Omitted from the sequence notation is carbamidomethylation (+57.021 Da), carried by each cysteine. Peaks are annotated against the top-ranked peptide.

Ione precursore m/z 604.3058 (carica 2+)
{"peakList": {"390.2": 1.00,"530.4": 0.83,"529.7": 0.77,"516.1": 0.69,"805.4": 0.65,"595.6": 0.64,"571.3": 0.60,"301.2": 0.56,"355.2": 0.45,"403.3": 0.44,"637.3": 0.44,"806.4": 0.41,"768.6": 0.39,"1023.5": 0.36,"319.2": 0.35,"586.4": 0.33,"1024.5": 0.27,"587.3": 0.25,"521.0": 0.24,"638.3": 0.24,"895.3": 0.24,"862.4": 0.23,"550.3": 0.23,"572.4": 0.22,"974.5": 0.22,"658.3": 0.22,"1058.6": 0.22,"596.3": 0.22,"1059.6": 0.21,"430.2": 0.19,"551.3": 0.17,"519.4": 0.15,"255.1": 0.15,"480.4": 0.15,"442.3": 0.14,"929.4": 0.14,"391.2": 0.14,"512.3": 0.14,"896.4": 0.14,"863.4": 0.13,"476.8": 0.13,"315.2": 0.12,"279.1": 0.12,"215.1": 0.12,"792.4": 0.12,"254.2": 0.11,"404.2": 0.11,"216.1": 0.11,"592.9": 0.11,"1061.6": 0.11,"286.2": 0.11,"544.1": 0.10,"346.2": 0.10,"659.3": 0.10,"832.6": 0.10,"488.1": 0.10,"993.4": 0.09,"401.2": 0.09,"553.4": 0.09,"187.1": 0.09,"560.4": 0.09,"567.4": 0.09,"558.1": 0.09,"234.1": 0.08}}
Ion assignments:
346.2: y3
403.3: y4
550.3: y5
637.3: y6
895.3: y8
1023.5: y9
512.3: y9++
442.3: b4
571.3: b5
658.3: b6
805.4: b7
862.4: b8
1058.6: b10
553.4: b5-H2O
595.6: precursor-H2O++
404.2: y4 iso1
572.4: b5 iso1
659.3: b6 iso1
806.4: b7 iso1
863.4: b8 iso1
896.4: y8 iso1
1024.5: y9 iso1
Putative IDs:
1. IAKEESFGPVM: 0.99
PTMs: none | Elemental formula: C54H86N12O17S | Calculated monoisotopic mass: 1206.5955 Da | Mass error: +1.3 ppm | Share of listed intensity explained: 38% | Bond coverage: 8 of 10 | Protein: Cytosolic 10-formyltetrahydrofolate dehydrogenase (ALDH1L1, O75891) | Position in protein: 800-810 | Cleavage: one end was not made by the enzyme

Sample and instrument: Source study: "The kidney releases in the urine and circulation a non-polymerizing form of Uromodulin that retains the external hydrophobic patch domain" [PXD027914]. Sampled organism(s): Homo sapiens. Protease for the digest: chymotrypsin. These are CID spectra. Expect fragment mass errors of up to 0.5 m/z.